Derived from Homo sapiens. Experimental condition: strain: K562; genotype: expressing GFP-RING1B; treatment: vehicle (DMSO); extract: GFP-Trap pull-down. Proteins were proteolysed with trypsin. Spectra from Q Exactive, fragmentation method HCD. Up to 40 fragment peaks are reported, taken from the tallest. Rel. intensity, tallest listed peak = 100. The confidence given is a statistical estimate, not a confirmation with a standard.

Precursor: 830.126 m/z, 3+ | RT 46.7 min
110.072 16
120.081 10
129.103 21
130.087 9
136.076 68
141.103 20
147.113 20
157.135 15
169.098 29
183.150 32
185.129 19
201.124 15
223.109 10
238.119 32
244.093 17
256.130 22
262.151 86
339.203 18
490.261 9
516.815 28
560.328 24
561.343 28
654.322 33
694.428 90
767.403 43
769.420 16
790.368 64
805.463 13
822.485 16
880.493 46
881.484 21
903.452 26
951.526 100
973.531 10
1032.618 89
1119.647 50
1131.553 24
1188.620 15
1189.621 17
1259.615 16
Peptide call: TSSIHQLIAPASYSPIQPHSLIK
Certainty: strong, 90%
Monoisotopic mass: 2487.3486 Da | Matched intensity: 72% | Backbone bonds with an ion: 9 of 22 | Protein: Polyhomeotic-like protein 3 (PHC3, Q8NDX5) | Location: 285-307 | Protein's organism: Homo sapiens | Order taken from the database: T1-Q6, P10-Y13, P15-I16, P18-I22
Matched peaks: 110.072 imm H; 129.103 y1-H2O; 130.087 y1-NH3; 136.076 imm Y; 141.103 internal-AP-CO; 147.113 y1; 157.135 internal-IA-CO; 169.098 internal-AP; 185.129 internal-IA; 201.124 internal-SI; 238.119 internal-PAS-H2O; 256.130 internal-PAS; 339.203 y6-NH3^2; 516.815 y9^2; 560.328 y10^2; 654.322 b6; 694.428 y6; 767.403 b7; 769.420 y14^2; 805.463 y7-NH3; 822.485 y7; 880.493 b8; 951.526 b9; 973.531 y18-NH3^2; 1032.618 y9; 1119.647 y10; 1188.620 b12-H2O; 1189.621 b12-NH3